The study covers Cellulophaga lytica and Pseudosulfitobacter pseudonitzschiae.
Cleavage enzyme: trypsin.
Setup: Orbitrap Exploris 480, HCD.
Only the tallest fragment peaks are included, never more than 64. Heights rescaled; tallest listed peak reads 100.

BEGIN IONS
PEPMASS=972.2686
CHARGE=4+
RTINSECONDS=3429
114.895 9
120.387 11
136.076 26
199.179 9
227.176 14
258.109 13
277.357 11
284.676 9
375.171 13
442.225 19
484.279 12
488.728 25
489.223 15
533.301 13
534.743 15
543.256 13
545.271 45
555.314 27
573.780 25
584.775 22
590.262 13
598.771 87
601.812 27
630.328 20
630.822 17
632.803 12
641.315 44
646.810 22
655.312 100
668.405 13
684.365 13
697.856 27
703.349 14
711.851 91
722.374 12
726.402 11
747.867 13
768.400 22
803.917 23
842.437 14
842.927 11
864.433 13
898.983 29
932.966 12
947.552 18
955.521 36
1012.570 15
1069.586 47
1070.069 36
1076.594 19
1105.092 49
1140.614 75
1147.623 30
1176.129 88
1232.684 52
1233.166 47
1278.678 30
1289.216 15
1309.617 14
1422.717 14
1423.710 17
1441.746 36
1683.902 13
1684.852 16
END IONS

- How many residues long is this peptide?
  34 residues.

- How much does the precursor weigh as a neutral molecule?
  A neutral mass of 3885.045 Da follows from (m/z − 1.00728) × 4.

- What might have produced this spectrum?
  YGPQLEDHQQLLIAAADILIEIYMAESTILRTEK
Match confidence: 0.99

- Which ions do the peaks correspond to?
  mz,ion
533.301,y4
947.552,y8
1076.594,y9 +E
1147.623,y10 +A
1278.678,y11 +M
1441.746,y12 +Y
842.437,y14^2+ +EI
898.983,y15^2+ +I
955.521,y16^2+ +L
1069.586,y18^2+ +DI
1105.092,y19^2+ +A
1140.614,y20^2+ +A
1176.129,y21^2+ +A
1232.684,y22^2+ +I
1289.216,y23^2+ +L
534.743,b9^2+
598.771,b10^2+ +Q
1309.617,b11 +L
655.312,b11^2+
1422.717,b12 +L
711.851,b12^2+
768.400,b13^2+ +I
803.917,b14^2+ +A
1423.710,y12-H2O
590.262,b10-NH3^2+
646.810,b11-NH3^2+
703.349,b12-NH3^2+
199.179,int(LL-CO)
227.176,int(LL)
258.109,int(AAD)
136.076,immonium Y

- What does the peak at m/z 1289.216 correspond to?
  The signal at m/z 1289.216 corresponds to y23^2+, namely the last 23 residues (LIAAADILIEIYMAESTILRTEK), charge 2+.

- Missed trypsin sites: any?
  n = 1; after R31.

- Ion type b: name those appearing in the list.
  b9, b10, b11, b12, b13 and b14.

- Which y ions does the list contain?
  y4, y8, y9, y10, y11, y12, y14, y15, y16, y18, y19, y20, y21, y22 and y23.